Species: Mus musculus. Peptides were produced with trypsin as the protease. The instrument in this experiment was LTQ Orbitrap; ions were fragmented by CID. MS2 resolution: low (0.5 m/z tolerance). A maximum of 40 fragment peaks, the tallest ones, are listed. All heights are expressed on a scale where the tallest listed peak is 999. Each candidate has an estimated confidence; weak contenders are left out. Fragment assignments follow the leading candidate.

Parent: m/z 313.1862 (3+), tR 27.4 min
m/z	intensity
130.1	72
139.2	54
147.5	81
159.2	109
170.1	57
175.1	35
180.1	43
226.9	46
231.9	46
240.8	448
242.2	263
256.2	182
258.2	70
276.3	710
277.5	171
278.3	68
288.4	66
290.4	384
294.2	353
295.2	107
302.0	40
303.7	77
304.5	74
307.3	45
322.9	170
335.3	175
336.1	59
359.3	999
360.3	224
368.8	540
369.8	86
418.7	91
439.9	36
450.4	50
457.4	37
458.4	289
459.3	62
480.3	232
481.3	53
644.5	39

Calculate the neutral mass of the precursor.
936.537 Da, found by subtracting 1.00728 from the m/z and multiplying the difference by 3.

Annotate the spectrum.
imm. W (159.2); y1 (175.1); y3^2 (180.1); b3^2 (240.8); y2 (288.4); b4^2 (290.4); b2 (294.2); y5^2 (322.9); y3 (359.3); y3 M+1 (360.3); y4 (458.4); y4 M+1 (459.3); b3 (480.3); b3 M+1 (481.3); y5 (644.5)

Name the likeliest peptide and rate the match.
RHWVALR [very high, 98%]

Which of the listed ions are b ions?
b2, b3 and b4.

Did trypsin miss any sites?
Number missed: 1, directly after R1.